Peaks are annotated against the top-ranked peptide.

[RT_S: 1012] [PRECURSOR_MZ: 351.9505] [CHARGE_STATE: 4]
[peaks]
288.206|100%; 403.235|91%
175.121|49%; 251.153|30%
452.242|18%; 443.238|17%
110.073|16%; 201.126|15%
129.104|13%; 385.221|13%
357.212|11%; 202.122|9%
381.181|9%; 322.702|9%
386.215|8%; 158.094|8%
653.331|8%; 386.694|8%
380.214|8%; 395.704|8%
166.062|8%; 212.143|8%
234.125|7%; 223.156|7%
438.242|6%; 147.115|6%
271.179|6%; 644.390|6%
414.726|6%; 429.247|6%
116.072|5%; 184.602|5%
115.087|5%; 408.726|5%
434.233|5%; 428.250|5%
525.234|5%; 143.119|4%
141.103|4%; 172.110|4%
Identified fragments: y1 = 175.121; y2 = 288.206; y3 = 403.235; y3++ = 202.122; b2 = 251.153; b6 = 644.390; b6++ = 322.702; b7++ = 380.214; b9++ = 452.242; y1-NH3 = 158.094; y2-NH3 = 271.179; y3-H2O = 385.221; b8-H2O++ = 414.726; b9-H2O++ = 443.238; a2 = 223.156; int(PPAD) = 381.181; int(PPADSG) = 525.234; immonium H = 110.073
Possible identities: {"LHKPPADSGVDLR": "99%"}
Modified residues: none | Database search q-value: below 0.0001 | From protein: Monocarboxylate transporter 4 (SLC16A3, O15427) | Stretches of unproven order: L1-H2, K3-A6, S8-G9

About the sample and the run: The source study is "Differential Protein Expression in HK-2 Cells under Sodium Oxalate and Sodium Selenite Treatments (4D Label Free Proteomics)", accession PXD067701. Species sampled: Homo sapiens. Conditions of this sample: strain: HK-2; material: cells. Digested with trypsin. Tandem mass spectra were obtained on Q Exactive by means of HCD fragmentation.